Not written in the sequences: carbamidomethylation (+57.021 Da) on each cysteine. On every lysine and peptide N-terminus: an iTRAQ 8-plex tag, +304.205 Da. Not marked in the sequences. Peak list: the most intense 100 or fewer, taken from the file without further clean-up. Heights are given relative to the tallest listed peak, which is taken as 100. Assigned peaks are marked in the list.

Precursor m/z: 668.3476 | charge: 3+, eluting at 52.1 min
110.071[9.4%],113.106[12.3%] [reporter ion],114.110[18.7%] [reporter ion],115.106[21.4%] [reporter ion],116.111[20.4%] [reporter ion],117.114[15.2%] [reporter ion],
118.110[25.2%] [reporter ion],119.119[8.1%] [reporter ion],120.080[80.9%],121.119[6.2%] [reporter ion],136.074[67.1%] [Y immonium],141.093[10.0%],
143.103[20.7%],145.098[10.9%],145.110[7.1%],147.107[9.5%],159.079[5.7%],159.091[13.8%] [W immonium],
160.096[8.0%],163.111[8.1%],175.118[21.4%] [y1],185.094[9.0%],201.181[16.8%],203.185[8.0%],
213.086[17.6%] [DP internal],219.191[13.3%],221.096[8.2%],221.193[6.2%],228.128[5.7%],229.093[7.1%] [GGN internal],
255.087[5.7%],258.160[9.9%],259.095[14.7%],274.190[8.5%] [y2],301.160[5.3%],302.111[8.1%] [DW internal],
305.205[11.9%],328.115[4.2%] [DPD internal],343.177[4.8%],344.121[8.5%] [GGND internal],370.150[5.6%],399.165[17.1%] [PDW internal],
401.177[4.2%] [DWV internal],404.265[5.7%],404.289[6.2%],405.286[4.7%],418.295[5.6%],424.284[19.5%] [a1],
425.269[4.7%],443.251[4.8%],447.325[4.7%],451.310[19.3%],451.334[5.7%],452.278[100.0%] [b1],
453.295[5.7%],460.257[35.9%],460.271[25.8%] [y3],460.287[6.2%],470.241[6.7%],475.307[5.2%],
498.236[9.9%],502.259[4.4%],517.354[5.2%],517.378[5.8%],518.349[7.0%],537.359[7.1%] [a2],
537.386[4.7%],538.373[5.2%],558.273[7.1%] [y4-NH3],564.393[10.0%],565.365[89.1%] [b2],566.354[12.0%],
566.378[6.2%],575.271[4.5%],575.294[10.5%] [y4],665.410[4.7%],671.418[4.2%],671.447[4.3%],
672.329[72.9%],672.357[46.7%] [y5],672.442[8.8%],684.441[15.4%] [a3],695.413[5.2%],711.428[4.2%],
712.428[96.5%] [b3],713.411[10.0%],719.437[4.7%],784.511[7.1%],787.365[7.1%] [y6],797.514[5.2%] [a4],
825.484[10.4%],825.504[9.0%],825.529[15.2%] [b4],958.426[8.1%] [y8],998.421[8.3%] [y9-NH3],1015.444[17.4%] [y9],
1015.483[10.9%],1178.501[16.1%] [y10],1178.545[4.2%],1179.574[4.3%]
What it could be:
  FIFLYGGNDPDWVR, 99%
Formula: C89[13C]7H135N22[15N]O24
Monoisotopic mass: 2002.0256 Da
Precursor mass error: -2.3 ppm
Measured neutral mass: 2002.021 Da

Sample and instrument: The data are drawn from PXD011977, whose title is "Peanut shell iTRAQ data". Organism: Arachis hypogaea. Sample conditions: run type: fraction series; material: shell; extract: high-pH reversed-phase peptide fraction; itraq channels: mixed treatment conditions. Peptides were produced with trypsin as the protease. Instrument | TripleTOF 5600.